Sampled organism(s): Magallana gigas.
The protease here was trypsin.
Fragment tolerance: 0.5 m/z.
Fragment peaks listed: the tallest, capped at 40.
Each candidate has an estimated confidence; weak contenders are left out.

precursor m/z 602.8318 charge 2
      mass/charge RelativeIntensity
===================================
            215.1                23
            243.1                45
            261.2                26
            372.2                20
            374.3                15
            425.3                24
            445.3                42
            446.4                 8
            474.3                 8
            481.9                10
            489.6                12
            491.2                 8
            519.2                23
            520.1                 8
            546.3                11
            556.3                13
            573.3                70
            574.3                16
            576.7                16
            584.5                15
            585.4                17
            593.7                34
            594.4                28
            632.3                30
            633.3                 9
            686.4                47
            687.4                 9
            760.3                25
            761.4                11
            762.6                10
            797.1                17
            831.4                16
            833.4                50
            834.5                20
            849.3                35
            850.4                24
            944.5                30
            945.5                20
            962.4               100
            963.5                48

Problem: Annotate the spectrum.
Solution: y2 +NK = 261.2, y3 +L = 374.3, y4 +A = 445.3, y5 +Q = 573.3, y6 +I = 686.4, y7 +F = 833.4, y8 +E = 962.4, y8^2 = 481.9, y9^2 +E = 546.3, b2 +LE = 243.1, b3 +E = 372.2, b4 +F = 519.2, b5 +I = 632.3, b6 +Q = 760.3, b7 +A = 831.4, b8 +L = 944.5, y5-NH3 = 556.3, a2 = 215.1, a4 = 491.2, prec-H2O^2 = 593.7, y4 M+1 = 446.4, b4 M+1 = 520.1, y5 M+1 = 574.3, b5 M+1 = 633.3, y6 M+1 = 687.4, b6 M+1 = 761.4, y7 M+1 = 834.5, y8 M+1 = 963.5

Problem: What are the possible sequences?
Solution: LEEFIQALNK
How sure: high

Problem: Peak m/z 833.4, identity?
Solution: The identity of the m/z 833.4 peak is y7: the last 7 residues (FIQALNK), charge 1+.

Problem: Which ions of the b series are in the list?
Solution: b2, b3, b4, b5, b6, b7 and b8.